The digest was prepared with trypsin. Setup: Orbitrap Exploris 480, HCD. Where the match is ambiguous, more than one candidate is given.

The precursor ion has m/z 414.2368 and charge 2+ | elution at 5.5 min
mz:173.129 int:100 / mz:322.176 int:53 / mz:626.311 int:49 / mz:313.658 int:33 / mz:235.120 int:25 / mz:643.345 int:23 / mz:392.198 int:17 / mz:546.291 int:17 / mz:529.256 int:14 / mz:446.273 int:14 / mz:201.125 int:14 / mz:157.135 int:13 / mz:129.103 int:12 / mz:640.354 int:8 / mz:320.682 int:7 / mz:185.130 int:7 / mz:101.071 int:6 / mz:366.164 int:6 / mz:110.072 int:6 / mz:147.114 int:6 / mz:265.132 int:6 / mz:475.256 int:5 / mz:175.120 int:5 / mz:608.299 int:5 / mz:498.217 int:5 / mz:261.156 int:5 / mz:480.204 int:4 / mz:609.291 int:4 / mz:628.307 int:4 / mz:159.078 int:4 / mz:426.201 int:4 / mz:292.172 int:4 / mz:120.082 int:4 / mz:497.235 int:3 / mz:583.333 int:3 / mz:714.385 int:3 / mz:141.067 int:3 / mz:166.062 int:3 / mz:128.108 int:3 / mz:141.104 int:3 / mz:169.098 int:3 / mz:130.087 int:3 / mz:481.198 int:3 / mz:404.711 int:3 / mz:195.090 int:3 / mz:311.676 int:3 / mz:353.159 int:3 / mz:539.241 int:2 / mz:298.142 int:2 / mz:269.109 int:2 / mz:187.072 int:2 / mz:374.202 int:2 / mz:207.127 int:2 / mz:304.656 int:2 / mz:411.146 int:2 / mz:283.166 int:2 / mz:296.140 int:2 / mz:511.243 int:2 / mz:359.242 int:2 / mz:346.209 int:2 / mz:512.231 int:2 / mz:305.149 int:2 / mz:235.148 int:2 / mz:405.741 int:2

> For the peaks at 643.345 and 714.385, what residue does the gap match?
The residue mass of alanine (A) is 71.037, which matches the gap of 71.040.

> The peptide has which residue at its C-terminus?
Lysine, K.

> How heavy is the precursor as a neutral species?
First m/z − 1.00728, then × 2: 826.459 Da.

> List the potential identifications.
LAPAEQAK
Estimated probability: 99%

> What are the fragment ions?
101.071,immonium Q
129.103,y1-H2O
130.087,y1-NH3
141.104,int(AP-CO)
147.114,y1
157.135,a2
169.098,int(AP)
185.130,b2
201.125,y2-NH3
298.142,int(PAE)
322.176,y6^2
346.209,y3
426.201,int(PAEQ)
475.256,y4
497.235,int(PAEQA)
546.291,y5
643.345,y6
714.385,y7

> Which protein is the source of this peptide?
Polysaccharide deacetylase (DEACI_2363, A0A8S0XBW1), residues 216 to 223.

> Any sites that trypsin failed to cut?
None.

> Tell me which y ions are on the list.
y1, y3, y4, y5, y6 and y7.

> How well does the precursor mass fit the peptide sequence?
Compared with the calculated m/z (414.2347), the error amounts to +5.0 ppm.